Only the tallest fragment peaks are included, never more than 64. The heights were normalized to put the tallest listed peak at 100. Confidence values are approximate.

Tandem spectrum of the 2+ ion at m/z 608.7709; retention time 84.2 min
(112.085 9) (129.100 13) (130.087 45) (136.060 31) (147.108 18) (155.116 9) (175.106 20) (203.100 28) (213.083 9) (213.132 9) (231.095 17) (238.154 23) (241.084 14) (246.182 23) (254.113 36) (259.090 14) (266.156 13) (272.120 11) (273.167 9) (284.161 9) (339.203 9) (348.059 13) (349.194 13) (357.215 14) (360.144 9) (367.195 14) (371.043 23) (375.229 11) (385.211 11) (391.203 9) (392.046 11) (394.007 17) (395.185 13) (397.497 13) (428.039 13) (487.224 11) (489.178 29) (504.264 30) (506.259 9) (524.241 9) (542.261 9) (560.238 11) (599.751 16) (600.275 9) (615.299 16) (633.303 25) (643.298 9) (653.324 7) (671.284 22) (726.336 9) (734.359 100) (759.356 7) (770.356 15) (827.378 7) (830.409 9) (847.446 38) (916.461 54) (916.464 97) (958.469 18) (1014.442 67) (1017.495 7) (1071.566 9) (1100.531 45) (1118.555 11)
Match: TTS[+79.9663]LTEEEVK
Confidence in the match: 0.99
Modified residues: phosphorylation on S3; Calculated mass: 1215.5272 Da; Precursor error: +0.1 ppm; Neutral mass: 1215.527 Da
Marked peaks:
(112.085 9)(n/a) (129.100 13)(n/a) (130.087 45)(y1-NH3) (136.060 31)(n/a) (147.108 18)(n/a) (155.116 9)(n/a) (175.106 20)(a2) (203.100 28)(b2) (213.083 9)(n/a) (213.132 9)(n/a) (231.095 17)(n/a) (238.154 23)(n/a) (241.084 14)(n/a) (246.182 23)(y2) (254.113 36)(n/a) (259.090 14)(n/a) (266.156 13)(n/a) (272.120 11)(b3-H3PO4) (273.167 9)(n/a) (284.161 9)(n/a) (339.203 9)(n/a) (348.059 13)(n/a) (349.194 13)(n/a) (357.215 14)(y3-H2O) (360.144 9)(internal TEE) (367.195 14)(n/a) (371.043 23)(n/a) (375.229 11)(y3) (385.211 11)(b4-H3PO4) (391.203 9)(n/a) (392.046 11)(n/a) (394.007 17)(n/a) (395.185 13)(n/a) (397.497 13)(n/a) (428.039 13)(n/a) (487.224 11)(n/a) (489.178 29)(n/a) (504.264 30)(y4) (506.259 9)(n/a) (524.241 9)(n/a) (542.261 9)(n/a) (560.238 11)(n/a) (599.751 16)(n/a) (600.275 9)(n/a) (615.299 16)(b6-H3PO4) (633.303 25)(y5) (643.298 9)(n/a) (653.324 7)(n/a) (671.284 22)(n/a) (726.336 9)(n/a) (734.359 100)(y6) (759.356 7)(n/a) (770.356 15)(n/a) (827.378 7)(n/a) (830.409 9)(y7-NH3) (847.446 38)(y7) (916.461 54)(y8-H3PO4) (916.464 97)(n/a) (958.469 18)(n/a) (1014.442 67)(y8) (1017.495 7)(y9-H3PO4) (1071.566 9)(n/a) (1100.531 45)(n/a) (1118.555 11)(n/a)

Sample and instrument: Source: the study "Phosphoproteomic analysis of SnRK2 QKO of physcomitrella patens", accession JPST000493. Recorded for this sample: organism: Physcomitrella patens. The proteins underwent trypsin digestion. The measurements were made on TripleTOF 5600.